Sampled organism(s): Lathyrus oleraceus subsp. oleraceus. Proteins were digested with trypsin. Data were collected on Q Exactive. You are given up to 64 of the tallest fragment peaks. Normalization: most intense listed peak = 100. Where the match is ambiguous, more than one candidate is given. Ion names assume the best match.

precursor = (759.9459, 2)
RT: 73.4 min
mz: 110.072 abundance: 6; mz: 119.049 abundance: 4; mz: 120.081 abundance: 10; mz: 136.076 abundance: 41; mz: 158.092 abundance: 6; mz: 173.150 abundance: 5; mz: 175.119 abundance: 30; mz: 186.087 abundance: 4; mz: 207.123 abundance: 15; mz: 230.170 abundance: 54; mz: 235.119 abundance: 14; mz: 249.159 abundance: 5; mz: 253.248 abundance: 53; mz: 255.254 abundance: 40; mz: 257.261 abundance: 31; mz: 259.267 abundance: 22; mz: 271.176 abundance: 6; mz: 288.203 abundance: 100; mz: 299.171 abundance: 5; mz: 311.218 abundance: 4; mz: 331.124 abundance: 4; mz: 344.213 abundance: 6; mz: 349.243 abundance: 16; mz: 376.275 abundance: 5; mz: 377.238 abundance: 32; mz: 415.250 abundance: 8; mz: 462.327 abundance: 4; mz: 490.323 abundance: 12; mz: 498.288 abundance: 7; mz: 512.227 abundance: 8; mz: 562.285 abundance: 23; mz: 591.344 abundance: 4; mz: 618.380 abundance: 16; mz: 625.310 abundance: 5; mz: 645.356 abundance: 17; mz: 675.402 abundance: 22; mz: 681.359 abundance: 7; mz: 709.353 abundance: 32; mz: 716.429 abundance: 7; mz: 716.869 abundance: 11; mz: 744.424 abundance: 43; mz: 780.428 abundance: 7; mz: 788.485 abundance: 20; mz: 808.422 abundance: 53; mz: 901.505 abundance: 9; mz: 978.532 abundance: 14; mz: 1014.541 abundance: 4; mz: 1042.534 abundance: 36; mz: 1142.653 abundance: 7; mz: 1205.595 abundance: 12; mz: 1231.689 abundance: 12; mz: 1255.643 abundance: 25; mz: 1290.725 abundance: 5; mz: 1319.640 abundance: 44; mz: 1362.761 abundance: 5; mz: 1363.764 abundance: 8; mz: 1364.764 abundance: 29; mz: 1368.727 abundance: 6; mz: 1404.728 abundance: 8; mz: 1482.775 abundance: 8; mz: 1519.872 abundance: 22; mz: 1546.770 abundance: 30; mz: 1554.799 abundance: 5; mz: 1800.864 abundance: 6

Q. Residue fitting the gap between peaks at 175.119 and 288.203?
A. That is a gap of 113.084, so it matches leucine or isoleucine (L/I) (residue mass 113.084).

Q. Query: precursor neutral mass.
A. In daltons, 1517.877, from (m/z − 1.00728) × 2.

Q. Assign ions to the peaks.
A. 120.081 is imm F; 158.092 is y1-NH3; 175.119 is y1; 230.170 is cleaved tag; 271.176 is y2-NH3; 288.203 is y2; 299.171 is int LQG; 331.124 is int TND; 349.243 is a1; 377.238 is b1; 462.327 is a2; 490.323 is b2; 618.380 is b3; 675.402 is b4; 788.485 is b5; 901.505 is y8; 1142.653 is y10; 1231.689 is b9

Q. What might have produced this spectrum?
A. (+229.16)-FLQGLLTNDIR [99%]